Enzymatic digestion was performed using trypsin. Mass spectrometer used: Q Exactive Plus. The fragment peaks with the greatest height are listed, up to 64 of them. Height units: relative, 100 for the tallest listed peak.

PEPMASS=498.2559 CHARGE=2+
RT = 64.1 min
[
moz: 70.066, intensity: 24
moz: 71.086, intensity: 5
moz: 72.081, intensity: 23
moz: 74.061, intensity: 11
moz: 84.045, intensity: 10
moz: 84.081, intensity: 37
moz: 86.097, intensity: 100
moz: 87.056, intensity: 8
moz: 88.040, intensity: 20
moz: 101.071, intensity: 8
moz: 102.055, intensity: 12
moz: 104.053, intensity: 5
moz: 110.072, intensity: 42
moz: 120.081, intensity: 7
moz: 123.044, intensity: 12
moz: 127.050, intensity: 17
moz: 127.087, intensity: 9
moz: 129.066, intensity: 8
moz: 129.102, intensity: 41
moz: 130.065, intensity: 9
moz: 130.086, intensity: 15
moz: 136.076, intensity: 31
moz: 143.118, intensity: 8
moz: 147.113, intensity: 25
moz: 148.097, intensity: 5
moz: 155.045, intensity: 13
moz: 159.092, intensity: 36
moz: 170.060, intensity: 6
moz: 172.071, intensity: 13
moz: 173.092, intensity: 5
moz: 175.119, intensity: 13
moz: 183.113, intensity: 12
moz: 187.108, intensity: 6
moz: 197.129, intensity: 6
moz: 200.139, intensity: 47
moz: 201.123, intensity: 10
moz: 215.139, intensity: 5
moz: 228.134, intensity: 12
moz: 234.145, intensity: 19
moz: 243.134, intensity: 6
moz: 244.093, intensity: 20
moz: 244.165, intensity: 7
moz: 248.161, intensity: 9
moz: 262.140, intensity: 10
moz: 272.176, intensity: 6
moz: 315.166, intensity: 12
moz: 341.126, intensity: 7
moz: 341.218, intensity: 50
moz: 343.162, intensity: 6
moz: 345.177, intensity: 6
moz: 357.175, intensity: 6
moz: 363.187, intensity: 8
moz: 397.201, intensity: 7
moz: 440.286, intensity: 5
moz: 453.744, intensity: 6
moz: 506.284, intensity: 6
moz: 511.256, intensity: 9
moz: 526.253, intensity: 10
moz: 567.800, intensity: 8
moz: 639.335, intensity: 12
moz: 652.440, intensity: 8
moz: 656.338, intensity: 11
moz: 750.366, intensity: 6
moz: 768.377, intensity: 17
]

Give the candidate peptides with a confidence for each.
NLELYESK
Estimated probability: 99%

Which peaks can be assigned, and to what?
84.045: imm E-H2O | 84.081: imm K-NH3 | 86.097: imm L/I | 87.056: a1 | 102.055: imm E | 129.102: y1-H2O | 130.086: y1-NH3 | 136.076: imm Y | 147.113: y1 | 200.139: a2 | 228.134: b2 | 234.145: y2 | 345.177: y3-H2O | 357.175: b3 | 363.187: y3 | 526.253: y4 | 639.335: y5 | 750.366: y6-H2O | 768.377: y6

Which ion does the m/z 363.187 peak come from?
The annotation at m/z 363.187 is y3, which stands for the last 3 residues (ESK), charge 1+.